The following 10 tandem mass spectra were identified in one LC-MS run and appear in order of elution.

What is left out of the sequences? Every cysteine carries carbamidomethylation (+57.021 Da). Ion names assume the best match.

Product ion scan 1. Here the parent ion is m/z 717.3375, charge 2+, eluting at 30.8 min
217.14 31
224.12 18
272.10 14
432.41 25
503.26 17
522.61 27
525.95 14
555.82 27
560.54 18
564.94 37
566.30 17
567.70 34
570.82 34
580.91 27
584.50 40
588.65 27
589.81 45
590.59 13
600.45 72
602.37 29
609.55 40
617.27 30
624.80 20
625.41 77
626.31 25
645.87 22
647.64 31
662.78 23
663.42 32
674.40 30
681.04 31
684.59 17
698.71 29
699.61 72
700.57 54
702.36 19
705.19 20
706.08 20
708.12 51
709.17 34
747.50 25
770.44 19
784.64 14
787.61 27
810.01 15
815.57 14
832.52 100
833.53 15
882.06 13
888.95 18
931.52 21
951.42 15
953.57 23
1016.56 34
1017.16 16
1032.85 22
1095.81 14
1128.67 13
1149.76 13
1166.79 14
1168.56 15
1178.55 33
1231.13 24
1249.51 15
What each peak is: y8 at 832.52; y9 +V at 931.52; y12^2 +ANT at 609.55; b2 +DT at 217.14; b5 +ANT at 503.26; b6 +V at 602.37; b10 at 1016.56; b8-NH3 at 770.44; precursor-H2O^2 at 708.12; y8+i at 833.53
Suggested sequence: DTANTVNATQDAGR - probable
Bond coverage: 4 of 13
Observed mass: 1432.660 Da

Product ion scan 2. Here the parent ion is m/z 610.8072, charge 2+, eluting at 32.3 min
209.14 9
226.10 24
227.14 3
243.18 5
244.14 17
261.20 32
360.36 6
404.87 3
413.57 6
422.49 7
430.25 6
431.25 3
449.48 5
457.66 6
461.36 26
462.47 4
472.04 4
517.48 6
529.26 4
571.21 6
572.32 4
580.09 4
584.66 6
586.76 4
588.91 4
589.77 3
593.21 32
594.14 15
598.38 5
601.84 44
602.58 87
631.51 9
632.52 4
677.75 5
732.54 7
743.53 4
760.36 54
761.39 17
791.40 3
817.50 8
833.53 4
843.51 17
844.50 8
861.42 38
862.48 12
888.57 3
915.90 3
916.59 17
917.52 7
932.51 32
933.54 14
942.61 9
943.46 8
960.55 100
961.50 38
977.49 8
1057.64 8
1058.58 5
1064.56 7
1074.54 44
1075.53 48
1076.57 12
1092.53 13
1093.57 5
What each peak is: y2 +NK at 261.20; y3 +V at 360.36; y4 +T at 461.36; y7 +SNE at 791.40; y8 +W at 977.49; y9 +S at 1064.56; b2 +RS at 244.14; b3 +W at 430.25; b5 +SN at 631.51; b6 +E at 760.36; b7 +T at 861.42; b8 +V at 960.55; b9 +N at 1074.54; y2-H2O at 243.18; b2-H2O at 226.10; b7-H2O at 843.51; b8-H2O at 942.61; precursor-H2O^2 at 601.84; y4+i at 462.47; b5+i at 632.52; b6+i at 761.39; b7-H2O+i at 844.50; b7+i at 862.48; b8+i at 961.50
Suggested sequence: RSWSNETVNK - secure
Bond coverage: 8 of 9
Observed mass: 1219.600 Da

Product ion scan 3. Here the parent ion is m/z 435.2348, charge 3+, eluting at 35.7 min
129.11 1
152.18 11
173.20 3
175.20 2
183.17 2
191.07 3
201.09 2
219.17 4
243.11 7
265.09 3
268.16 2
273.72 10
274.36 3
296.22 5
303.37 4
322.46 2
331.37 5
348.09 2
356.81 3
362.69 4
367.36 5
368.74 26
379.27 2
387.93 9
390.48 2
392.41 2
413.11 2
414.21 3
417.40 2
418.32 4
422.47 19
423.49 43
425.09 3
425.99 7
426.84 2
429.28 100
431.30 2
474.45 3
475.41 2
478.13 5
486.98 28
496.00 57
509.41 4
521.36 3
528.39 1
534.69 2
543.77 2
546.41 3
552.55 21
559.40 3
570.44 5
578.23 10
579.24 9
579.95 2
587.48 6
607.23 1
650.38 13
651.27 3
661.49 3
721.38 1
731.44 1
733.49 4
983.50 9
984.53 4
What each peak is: y2 +RK at 303.37; y2^2 at 152.18; y3 +D at 418.32; y4 +K at 546.41; y4^2 at 273.72; y5 +D at 661.49; y5^2 at 331.37; y6^2 +L at 387.93; y7^2 +S at 431.30; y8^2 +E at 496.00; y9^2 +L at 552.55; y9^3 at 368.74; b2 +EA at 201.09; y7-H2O^2 at 422.47; y8-H2O^2 at 486.98; b3-H2O at 296.22; b9-H2O at 983.50; a2 at 173.20; precursor-H2O^3 at 429.28; b9-H2O+i at 984.53
Suggested sequence: EALESLDKDRK - secure
Bond coverage: 8 of 10
Observed mass: 1302.683 Da

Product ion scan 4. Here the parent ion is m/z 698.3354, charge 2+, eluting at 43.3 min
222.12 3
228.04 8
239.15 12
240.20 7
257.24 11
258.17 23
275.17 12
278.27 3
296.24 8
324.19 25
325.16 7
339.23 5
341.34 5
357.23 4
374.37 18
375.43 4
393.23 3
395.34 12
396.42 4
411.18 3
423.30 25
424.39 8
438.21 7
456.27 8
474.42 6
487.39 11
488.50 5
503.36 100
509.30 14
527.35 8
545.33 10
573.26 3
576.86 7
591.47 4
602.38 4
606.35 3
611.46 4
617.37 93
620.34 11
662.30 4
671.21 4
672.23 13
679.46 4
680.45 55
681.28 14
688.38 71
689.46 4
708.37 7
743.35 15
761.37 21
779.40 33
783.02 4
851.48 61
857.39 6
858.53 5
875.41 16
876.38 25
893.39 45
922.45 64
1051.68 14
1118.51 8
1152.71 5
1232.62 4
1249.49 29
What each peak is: y2 +MK at 278.27; y4 +PQ at 503.36; y5 +N at 617.37; y6 +A at 688.38; y7 +Y at 851.48; y8 +A at 922.45; y9 +E at 1051.68; y10 +T at 1152.71; y10^2 at 576.86; y11^2 +S at 620.34; b6 at 545.33; b7 +Y at 708.37; b8 +A at 779.40; b9 +N at 893.39; b11 +PQ at 1118.51; b12 +M at 1249.49; b5-H2O at 456.27; b6-H2O at 527.35; b8-H2O at 761.37; b9-H2O at 875.41; b9-NH3 at 876.38; b12-NH3 at 1232.62
Suggested sequence: GVSTEAYANPQMK - secure
Bond coverage: 10 of 12
Observed mass: 1394.656 Da

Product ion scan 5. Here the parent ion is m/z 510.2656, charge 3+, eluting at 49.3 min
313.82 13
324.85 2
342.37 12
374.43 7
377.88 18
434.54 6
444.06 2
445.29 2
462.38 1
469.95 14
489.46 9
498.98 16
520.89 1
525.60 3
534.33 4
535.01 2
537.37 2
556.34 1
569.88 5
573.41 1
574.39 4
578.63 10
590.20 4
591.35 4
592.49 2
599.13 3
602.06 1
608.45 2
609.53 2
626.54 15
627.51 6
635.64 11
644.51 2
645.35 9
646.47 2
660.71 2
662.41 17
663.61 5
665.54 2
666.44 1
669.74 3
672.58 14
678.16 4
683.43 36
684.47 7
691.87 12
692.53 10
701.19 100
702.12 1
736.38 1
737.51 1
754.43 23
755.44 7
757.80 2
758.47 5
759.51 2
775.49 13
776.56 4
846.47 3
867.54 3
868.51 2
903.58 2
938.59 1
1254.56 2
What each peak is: y3 +NLK at 374.43; y4 +D at 489.46; y6 +GH at 683.43; y6^2 at 342.37; y7 +A at 754.43; y7^2 at 377.88; y8 +L at 867.54; y8^2 at 434.54; y9 +A at 938.59; y9^2 at 469.95; y10^2 +E at 534.33; y11^2 +E at 599.13; y12^2 +F at 672.58; y13^2 +G at 701.19; b6 at 662.41; b7 +L at 775.49; b8 +A at 846.47; b9 +G at 903.58; b11^2 +HD at 578.63; b12^2 +N at 635.64; b4-NH3 at 445.29; b5-NH3 at 574.39; b6-NH3 at 645.35; b7-NH3 at 758.47; y5^2 or y9^3 at 313.82; y5 or b12-H2O^2 at 626.54; b13^2 or y13-H2O^2 at 691.87; b6-NH3+i at 646.47; b6+i at 663.61; y6+i at 684.47; y7+i at 755.44; b7-NH3+i at 759.51; b7+i at 776.56; y8+i at 868.51
Suggested sequence: KGFEEALAGHDNLK - secure
Bond coverage: 12 of 13
Observed mass: 1527.775 Da

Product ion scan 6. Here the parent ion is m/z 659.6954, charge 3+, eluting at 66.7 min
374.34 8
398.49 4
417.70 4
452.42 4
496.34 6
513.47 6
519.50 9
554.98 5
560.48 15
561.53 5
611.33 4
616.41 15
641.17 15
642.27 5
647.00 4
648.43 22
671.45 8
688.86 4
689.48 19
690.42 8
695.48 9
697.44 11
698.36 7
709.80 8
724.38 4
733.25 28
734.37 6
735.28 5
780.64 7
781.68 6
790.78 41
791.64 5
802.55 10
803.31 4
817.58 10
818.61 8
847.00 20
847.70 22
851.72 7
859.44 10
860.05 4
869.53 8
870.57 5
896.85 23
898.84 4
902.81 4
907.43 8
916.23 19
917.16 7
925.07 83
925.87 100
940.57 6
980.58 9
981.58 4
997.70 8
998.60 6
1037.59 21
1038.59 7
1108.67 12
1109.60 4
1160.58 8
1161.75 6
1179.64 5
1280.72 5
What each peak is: y3 +NLK at 374.34; y5 +GE at 560.48; y6 +E at 689.48; y7 +K at 817.58; y8 +Y at 980.58; y9 +G at 1037.59; y9^2 at 519.50; y10 +A at 1108.67; y10^2 at 554.98; y11 +A at 1179.64; y12 +T at 1280.72; y12^2 at 641.17; y14^2 +AL at 733.25; y15^2 +D at 790.78; y16^2 +L at 847.00; y17^2 +V at 896.85; y18^2 +G at 925.07; b4 at 398.49; b5 +D at 513.47; b9 at 869.53; b10 +A at 940.57; b11 +G at 997.70; b12 +Y at 1160.58; b14^2 +KE at 709.80; b16^2 +GE at 802.55; b17^2 +N at 859.44; y6-H2O at 671.45; b5-NH3 at 496.34; b8-H2O at 780.64; b7 or y13^2 at 697.44; b18^2 or y18-H2O^2 at 916.23; y5+i at 561.53; y6+i at 690.42; b9+i at 870.57; y8+i at 981.58; b11+i at 998.60; y9+i at 1038.59; y10+i at 1109.60; b12+i at 1161.75
Suggested sequence: KGVLDALTAAGYKEGENLK - secure
Bond coverage: 15 of 18
Observed mass: 1976.064 Da

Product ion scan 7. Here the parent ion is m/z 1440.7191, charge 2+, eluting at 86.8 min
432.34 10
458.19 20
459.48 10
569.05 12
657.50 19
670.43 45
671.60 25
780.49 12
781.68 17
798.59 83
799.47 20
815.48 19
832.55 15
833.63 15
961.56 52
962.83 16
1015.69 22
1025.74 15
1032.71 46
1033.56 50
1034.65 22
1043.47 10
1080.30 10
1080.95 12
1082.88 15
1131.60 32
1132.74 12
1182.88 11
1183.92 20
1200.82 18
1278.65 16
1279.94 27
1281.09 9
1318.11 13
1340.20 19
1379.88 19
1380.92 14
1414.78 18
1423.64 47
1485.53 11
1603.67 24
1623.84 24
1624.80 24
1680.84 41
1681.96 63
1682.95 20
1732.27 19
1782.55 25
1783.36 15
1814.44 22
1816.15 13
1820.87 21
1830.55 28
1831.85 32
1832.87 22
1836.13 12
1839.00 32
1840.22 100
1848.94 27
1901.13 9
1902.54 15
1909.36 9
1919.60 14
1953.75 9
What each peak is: y4 at 458.19; y6 +PD at 670.43; y7 +Q at 798.59; y8 +Y at 961.56; y9 +A at 1032.71; y10 +V at 1131.60; y11 +F at 1278.65; y12 +T at 1379.88; y14 +PF at 1623.84; y15 +G at 1680.84; y17 +GT at 1839.00; b7 at 832.55; b11 at 1200.82; b17 at 1848.94; y7-H2O at 780.49; y20-H2O^2 at 1080.30; b7-NH3 at 815.48; b17-NH3 at 1831.85; a17 or y17-H2O at 1820.87; y6+i at 671.60; y7+i at 799.47; y10+i at 1132.74; y12+i at 1380.92; y14+i at 1624.80; b17-NH3+i at 1832.87
Suggested sequence: MAQMNQQPLGTGPFTFVAYQPDAVIR - probable
Bond coverage: 12 of 25
Observed mass: 2879.424 Da

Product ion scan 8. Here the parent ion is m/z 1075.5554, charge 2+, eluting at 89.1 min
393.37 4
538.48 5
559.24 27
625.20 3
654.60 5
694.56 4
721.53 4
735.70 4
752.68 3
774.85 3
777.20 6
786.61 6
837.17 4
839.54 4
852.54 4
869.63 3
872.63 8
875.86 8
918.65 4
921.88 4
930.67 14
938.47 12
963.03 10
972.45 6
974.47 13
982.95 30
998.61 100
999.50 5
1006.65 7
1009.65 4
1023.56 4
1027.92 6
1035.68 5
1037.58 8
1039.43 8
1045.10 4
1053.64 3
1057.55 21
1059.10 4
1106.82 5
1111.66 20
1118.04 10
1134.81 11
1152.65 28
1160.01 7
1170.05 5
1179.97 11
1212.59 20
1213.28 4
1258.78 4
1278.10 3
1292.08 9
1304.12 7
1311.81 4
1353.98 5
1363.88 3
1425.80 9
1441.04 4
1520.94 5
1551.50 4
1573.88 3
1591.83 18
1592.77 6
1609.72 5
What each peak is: y4 at 559.24; y6 +NL at 786.61; y8 +PD at 998.61; y9 +L at 1111.66; y10 +T at 1212.59; y11 +V at 1311.81; y16^2 at 982.95; b7 at 839.54; b8 +V at 938.47; b9 +T at 1039.43; b10 +L at 1152.65; b14 at 1591.83; b14-H2O at 1573.88; y8+i at 999.50; b14+i at 1592.77
Suggested sequence: GQPWLQEVTLPDNLPWEK - probable
Bond coverage: 7 of 17
Observed mass: 2149.096 Da

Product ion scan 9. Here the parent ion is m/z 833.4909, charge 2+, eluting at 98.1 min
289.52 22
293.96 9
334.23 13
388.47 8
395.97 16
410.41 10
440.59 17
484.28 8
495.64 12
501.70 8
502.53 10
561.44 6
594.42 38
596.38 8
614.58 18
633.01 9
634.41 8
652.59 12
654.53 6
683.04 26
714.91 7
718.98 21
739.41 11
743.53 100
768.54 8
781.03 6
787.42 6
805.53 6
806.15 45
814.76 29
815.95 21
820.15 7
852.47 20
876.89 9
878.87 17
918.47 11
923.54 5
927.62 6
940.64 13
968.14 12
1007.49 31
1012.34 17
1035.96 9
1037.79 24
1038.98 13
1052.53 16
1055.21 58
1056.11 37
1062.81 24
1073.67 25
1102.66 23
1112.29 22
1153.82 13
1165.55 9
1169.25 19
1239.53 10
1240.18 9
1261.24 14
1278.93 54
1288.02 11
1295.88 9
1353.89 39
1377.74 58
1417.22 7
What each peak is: y2 +NR at 289.52; y3 +V at 388.47; y4 +L at 501.70; y5 +L at 614.58; y6 +E at 743.53; y7 +A at 814.76; y8 +I at 927.62; y12 at 1353.89; b8 at 739.41; b9 +I at 852.47; b10 +A at 923.54; b11 +E at 1052.53; b13 +LL at 1278.93; b14 +V at 1377.74; y5-H2O at 596.38; y9-H2O at 1037.79; b5-NH3 at 410.41; b7-NH3 at 594.42; y9-H2O+i at 1038.98
Suggested sequence: GAALNAIQIAELLVNR - secure
Bond coverage: 8 of 15
Observed mass: 1664.967 Da

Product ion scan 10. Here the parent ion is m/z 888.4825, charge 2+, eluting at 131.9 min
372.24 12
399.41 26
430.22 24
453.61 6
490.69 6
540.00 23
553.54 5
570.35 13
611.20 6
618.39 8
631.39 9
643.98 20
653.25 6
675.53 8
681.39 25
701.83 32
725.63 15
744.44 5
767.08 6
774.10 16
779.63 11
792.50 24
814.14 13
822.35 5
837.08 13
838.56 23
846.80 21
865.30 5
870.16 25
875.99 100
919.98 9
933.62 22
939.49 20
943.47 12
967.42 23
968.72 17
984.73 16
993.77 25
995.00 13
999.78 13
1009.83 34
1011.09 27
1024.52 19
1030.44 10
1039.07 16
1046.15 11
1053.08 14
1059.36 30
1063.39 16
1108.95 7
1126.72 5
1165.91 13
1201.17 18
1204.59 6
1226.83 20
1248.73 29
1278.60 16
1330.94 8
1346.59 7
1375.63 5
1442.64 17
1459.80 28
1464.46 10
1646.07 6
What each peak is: y4 at 430.22; y7 +NTF at 792.50; y13 at 1278.60; b4 at 399.41; b6 +VI at 611.20; b8 +GG at 725.63; b11 +GMA at 984.73; b14 +NTF at 1346.59; b15 +I at 1459.80; b15-NH3 at 1442.64
Suggested sequence: VDALVIGGGMANTFIAAR - secure
Bond coverage: 7 of 17
Observed mass: 1774.950 Da

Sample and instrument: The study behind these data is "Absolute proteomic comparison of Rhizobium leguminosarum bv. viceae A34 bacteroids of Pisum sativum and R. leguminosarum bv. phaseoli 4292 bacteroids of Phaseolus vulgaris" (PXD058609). Bacteroid proteomes of near isogenic Rhizobium leguminosarum strains were compared between pea nodules (bv. viciae A34) and common bean nodules (bv. phaseoli 4292). Absolute protein abundance was measured with a Hi3 spike-in standard, using three biological replicates each run three times. Proteolysis: trypsin. Acquisition details: instrument LTQ Orbitrap, fragmentation CID. Fragment masses are of low resolution, good to about 0.5 m/z.